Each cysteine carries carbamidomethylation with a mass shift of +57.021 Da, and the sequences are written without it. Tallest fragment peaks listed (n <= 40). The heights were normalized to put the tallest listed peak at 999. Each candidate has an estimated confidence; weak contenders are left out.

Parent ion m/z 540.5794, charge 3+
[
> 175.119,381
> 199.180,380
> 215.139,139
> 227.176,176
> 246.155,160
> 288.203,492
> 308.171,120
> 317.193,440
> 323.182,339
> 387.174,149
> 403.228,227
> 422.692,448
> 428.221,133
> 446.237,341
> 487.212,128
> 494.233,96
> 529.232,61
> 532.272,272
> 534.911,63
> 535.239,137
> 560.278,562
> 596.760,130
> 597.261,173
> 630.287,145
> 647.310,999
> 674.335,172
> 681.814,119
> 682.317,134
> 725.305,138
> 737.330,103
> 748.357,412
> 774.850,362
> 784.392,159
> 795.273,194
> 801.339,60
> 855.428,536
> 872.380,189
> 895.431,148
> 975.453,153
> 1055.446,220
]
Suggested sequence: [+42.0106]-AGEKHCFTSNEAAR, probability 0.90; AGEK[+42.0106]HCFTSNEAAR, probability 0.10
These differ only in where the modification sits.
PTMs: acetylation on the N-terminus | Precursor mass error: +0.3 ppm | Explained intensity: 47% | Measured neutral mass: 1618.716 Da | Stretches of unproven order: A1-K4
Assignments (top candidate):
[
> 175.119,381 = y1
> 199.180,380 = unknown
> 215.139,139 = unknown
> 227.176,176 = unknown
> 246.155,160 = y2
> 288.203,492 = unknown
> 308.171,120 = unknown
> 317.193,440 = y3
> 323.182,339 = unknown
> 387.174,149 = unknown
> 403.228,227 = unknown
> 422.692,448 = unknown
> 428.221,133 = unknown
> 446.237,341 = y4
> 487.212,128 = b8 2+
> 494.233,96 = unknown
> 529.232,61 = unknown
> 532.272,272 = unknown
> 534.911,63 = prec-NH3 3+
> 535.239,137 = unknown
> 560.278,562 = y5
> 596.760,130 = y10 2+
> 597.261,173 = y10 2+ 13C
> 630.287,145 = y6-NH3
> 647.310,999 = y6
> 674.335,172 = unknown
> 681.814,119 = unknown
> 682.317,134 = unknown
> 725.305,138 = b6
> 737.330,103 = unknown
> 748.357,412 = y7
> 774.850,362 = unknown
> 784.392,159 = unknown
> 795.273,194 = unknown
> 801.339,60 = unknown
> 855.428,536 = unknown
> 872.380,189 = b7
> 895.431,148 = y8
> 975.453,153 = unknown
> 1055.446,220 = y9
]

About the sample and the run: This one is from Homo sapiens. Experimental condition: run type: fraction series; strain: Jurkat; material: cell lysate; extract: ubiquitinated peptides (COFRADIC enrichment); method: Q Exactive. Protease: trypsin. Fragmentation mode: HCD.